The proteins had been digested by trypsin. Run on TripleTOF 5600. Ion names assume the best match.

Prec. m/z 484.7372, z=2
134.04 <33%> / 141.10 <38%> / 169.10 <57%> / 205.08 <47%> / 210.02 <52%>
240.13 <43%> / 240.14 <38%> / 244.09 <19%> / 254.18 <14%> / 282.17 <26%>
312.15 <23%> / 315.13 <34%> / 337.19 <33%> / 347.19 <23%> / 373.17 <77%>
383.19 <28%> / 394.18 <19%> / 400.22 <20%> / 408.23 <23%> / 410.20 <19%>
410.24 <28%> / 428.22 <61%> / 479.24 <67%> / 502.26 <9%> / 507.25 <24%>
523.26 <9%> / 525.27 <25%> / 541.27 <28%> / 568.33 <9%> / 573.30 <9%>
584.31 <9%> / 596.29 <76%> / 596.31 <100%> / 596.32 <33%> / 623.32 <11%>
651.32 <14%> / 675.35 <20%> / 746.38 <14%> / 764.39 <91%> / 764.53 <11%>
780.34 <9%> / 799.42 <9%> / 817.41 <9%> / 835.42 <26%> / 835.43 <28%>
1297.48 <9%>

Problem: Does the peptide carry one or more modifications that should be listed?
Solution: Negative.

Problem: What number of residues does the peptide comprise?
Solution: It contains 11 residues.

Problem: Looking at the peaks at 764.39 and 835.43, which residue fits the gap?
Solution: The gap comes to 71.04. The residue that fits is alanine (A), residue mass 71.04.

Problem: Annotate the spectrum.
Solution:
205.08 → y2 +AD
373.17 → y4 +PA
541.27 → y6 +PA
428.22 → b5
525.27 → b6 +P
596.31 → b7 +A
764.39 → b9 +PA
835.43 → b10 +A
523.26 → y6-H2O
780.34 → y9-H2O
410.20 → b5-H2O
507.25 → b6-H2O
675.35 → b8-H2O
746.38 → b9-H2O
817.41 → b10-H2O
400.22 → a5
244.09 → int(GAD)
315.13 → int(GADA)
337.19 → int(APAP)

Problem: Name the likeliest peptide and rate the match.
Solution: IGADAPAPAAD
How sure: 99%

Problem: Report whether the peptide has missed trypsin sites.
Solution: None were missed.